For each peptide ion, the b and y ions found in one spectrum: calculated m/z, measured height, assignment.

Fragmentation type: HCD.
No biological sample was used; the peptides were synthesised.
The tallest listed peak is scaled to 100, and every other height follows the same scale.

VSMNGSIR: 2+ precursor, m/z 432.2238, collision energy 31
175.119 [31.2] "y1"
187.108 [12.3] "b2"
288.203 [2.3] "y2"
432.257 [100.0] "y4"
546.299 [44.2] "y5"
677.340 [47.5] "y6"
764.372 [65.7] "y7"

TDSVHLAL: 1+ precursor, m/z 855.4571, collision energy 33
203.139 [0.8] "y2"
217.082 [4.6] "b2"
304.114 [10.6] "b3"
403.182 [3.4] "b4"
453.282 [32.7] "y4"
540.241 [100.0] "b5"
552.350 [1.9] "y5"
639.382 [2.8] "y6"
653.325 [59.9] "b6"
724.362 [27.6] "b7"

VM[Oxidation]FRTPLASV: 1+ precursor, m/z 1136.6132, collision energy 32
247.111 [9.9] "b2"
486.292 [100.0] "y5"
550.281 [19.6] "b4"
587.340 [40.3] "y6"
651.328 [15.8] "b5"
743.441 [6.2] "y7"
890.509 [34.7] "y8"
1019.534 [6.6] "b9"
1037.545 [66.0] "y9"

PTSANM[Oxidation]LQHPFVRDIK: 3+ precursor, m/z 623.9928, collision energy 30
147.113 [24.6] "y1"
199.108 [46.4] "b2"
260.197 [30.3] "y2"
286.140 [3.8] "b3"
357.177 [2.5] "b4"
437.761 [19.0] "y7++"
471.220 [3.0] "b5"
498.732 [9.7] "b9++"
506.290 [9.9] "y8++"
531.325 [11.1] "y4"
626.862 [8.2] "y10++"
748.377 [4.9] "b13++"
757.401 [18.6] "y12++"
792.919 [16.1] "y13++"
805.891 [15.1] "b14++"
836.435 [100.0] "y14++"
859.398 [9.2] "b8"
874.515 [73.2] "y7"
886.959 [79.5] "y15++"
1011.573 [18.6] "y8"
1139.632 [3.7] "y9"

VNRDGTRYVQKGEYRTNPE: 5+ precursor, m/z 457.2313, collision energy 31
148.060 [15.4] "y1"
214.119 [2.9] "b2"
245.113 [87.1] "y2"
321.498 [2.8] "b8+++"
370.220 [2.1] "b3"
397.207 [2.8] "b10+++"
400.212 [15.1] "b7++"
439.906 [2.7] "b11+++"
458.913 [16.6] "b12+++"
481.744 [59.7] "b8++"
485.247 [52.3] "b4"
495.244 [20.0] "y12+++"
501.927 [12.3] "b13+++"
531.278 [77.8] "b9++"
542.268 [16.3] "b5"
547.267 [10.4] "y9++"
547.278 [10.4] "y13+++"
556.281 [5.2] "b14+++"
595.307 [100.0] "b10++"
608.315 [6.7] "b15+++"
641.998 [28.6] "b16+++"
659.355 [36.6] "b11++"
680.012 [14.1] "b17+++"
752.387 [3.3] "b13++"

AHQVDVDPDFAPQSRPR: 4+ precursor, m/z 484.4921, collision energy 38
175.119 [47.3] "y1"
209.103 [62.8] "b2"
272.172 [64.6] "y2"
322.185 [5.7] "y5++"
337.162 [49.4] "b3"
370.712 [83.3] "y6++"
390.872 [15.8] "y10+++"
406.230 [33.9] "y7++"
436.230 [19.5] "b4"
479.764 [100.0] "y8++"
537.278 [89.9] "y9++"
551.257 [63.2] "b5"
585.804 [74.6] "y10++"
643.363 [6.8] "y5"
650.326 [14.1] "b6"
740.416 [34.1] "y6"
765.353 [8.7] "b7"

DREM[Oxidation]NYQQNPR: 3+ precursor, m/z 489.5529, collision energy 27
136.589 [1.3] "y2++"
175.119 [3.1] "y1"
193.611 [0.8] "y3++"
257.640 [3.0] "y4++"
272.135 [3.8] "b2"
272.172 [25.7] "y2"
274.610 [4.4] "b4++"
321.670 [3.9] "y5++"
331.632 [13.3] "b5++"
386.215 [29.2] "y3"
401.178 [6.5] "b3"
403.201 [8.0] "y6++"
413.163 [25.5] "b6++"
477.193 [5.0] "b7++"
514.273 [100.0] "y4"
541.222 [3.2] "b8++"
548.213 [18.1] "b4"
598.262 [5.7] "y9++"
642.332 [66.1] "y5"
662.256 [72.7] "b5"
805.395 [5.6] "y6"
825.320 [20.3] "b6"
919.438 [0.8] "y7"
953.378 [5.7] "b7"